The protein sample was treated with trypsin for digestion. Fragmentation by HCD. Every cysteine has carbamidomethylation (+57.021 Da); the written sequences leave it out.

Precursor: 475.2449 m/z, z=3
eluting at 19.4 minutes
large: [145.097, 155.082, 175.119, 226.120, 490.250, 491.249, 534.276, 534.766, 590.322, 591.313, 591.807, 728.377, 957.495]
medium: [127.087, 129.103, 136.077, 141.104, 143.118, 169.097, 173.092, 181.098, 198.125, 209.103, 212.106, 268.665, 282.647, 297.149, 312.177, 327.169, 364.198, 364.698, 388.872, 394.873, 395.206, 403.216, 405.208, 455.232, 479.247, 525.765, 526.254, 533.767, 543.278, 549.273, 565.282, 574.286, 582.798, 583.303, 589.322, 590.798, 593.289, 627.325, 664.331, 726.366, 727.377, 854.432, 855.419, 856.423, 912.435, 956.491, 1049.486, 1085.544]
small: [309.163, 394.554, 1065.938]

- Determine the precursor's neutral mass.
  Taking the proton mass 1.00728 off the m/z and then multiplying by 3 gives 1422.713 Da.

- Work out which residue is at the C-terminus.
  Arginine, i.e. R.

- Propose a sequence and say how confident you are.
  1. ATAPQTQHVSPMR [confident]

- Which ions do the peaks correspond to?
  145.097 a2, 155.082 b2-H2O, 173.092 b2, 175.119 y1, 226.120 b3-H2O, 327.169 internal-PQT, 403.216 y3, 490.250 y4, 533.767 y9-NH3++, 589.322 y5, 590.798 y10++, 726.366 y6, 854.432 y7

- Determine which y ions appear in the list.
  y1, y3, y4, y5, y6, y7 and y10.

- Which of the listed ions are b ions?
  b2.

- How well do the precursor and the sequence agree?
  The m/z should be 475.2419 in theory, so the error is +6.4 ppm.